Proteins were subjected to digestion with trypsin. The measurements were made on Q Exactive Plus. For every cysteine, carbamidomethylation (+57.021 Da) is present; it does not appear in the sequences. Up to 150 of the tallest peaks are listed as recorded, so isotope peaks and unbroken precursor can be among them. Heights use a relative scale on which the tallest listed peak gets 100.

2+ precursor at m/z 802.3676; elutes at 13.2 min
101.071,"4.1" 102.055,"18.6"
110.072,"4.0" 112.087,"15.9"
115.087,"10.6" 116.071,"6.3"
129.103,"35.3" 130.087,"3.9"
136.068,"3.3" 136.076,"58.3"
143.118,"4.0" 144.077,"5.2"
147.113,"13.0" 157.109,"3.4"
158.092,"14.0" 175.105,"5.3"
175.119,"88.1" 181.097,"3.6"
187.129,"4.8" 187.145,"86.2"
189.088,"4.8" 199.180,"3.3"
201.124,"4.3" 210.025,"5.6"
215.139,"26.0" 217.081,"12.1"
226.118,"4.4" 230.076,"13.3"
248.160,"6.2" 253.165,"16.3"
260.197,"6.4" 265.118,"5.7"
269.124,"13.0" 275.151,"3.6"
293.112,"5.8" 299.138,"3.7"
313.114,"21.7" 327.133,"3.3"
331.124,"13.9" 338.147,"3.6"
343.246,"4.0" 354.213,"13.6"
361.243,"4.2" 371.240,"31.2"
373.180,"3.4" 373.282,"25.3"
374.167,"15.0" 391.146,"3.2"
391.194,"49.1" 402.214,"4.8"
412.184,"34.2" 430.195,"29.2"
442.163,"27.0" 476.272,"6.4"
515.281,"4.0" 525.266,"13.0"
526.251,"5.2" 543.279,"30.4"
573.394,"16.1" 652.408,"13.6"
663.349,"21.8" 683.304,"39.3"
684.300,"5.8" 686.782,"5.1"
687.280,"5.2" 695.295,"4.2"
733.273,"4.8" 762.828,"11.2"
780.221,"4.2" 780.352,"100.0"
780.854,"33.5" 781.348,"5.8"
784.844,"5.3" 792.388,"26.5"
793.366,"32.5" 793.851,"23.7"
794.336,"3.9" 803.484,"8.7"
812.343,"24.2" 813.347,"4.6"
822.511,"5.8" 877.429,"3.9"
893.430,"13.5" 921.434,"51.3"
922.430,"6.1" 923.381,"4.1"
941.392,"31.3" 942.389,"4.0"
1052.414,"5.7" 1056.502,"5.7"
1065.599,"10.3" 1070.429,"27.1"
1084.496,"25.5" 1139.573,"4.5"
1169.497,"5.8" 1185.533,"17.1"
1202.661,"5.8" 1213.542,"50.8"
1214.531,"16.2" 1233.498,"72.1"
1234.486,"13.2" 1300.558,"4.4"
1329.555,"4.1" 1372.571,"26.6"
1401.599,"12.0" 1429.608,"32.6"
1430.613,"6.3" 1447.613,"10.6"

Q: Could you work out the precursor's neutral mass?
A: The expression (m/z − 1.00728) × 2 evaluates to 1602.721 Da.

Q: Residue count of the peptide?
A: The peptide is 12 residues long.

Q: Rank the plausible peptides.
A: TLRYEEEYESER [0.99]

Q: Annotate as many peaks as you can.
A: 102.06 -> imm E, 112.09 -> imm R-NH3, 136.08 -> imm Y, 157.11 -> y1-H2O, 158.09 -> y1-NH3, 175.12 -> y1, 187.15 -> a2, 189.09 -> int ES-CO, 215.14 -> b2, 217.08 -> int ES, 265.12 -> int YE-CO, 293.11 -> int YE, 343.25 -> a3, 354.21 -> b3-NH3, 371.24 -> b3, 373.18 -> y3-H2O, 374.17 -> y3-NH3, 391.19 -> y3, 663.35 -> b5, 683.30 -> y5, 686.78 -> y10-NH3^2, 687.28 -> y10-NH3^2 13C, 695.30 -> y10^2, 792.39 -> b6, 793.37 -> p-H2O^2, 793.85 -> p-NH3^2, 794.34 -> y6-H2O, 812.34 -> y6, 813.35 -> y6 13C, 921.43 -> b7, 922.43 -> b7 13C, 923.38 -> y7-H2O, 941.39 -> y7, 942.39 -> y7 13C, 1052.41 -> y8-H2O, 1056.50 -> a8, 1070.43 -> y8, 1084.50 -> b8, 1213.54 -> b9, 1233.50 -> y9, 1300.56 -> b10, 1372.57 -> y10-NH3, 1429.61 -> b11, 1430.61 -> b11 13C

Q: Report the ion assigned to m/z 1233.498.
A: m/z 1233.498 represents y9, namely the last 9 residues (YEEEYESER), charge 1+.

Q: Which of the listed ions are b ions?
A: b2, b3, b5, b6, b7, b8, b9, b10 and b11.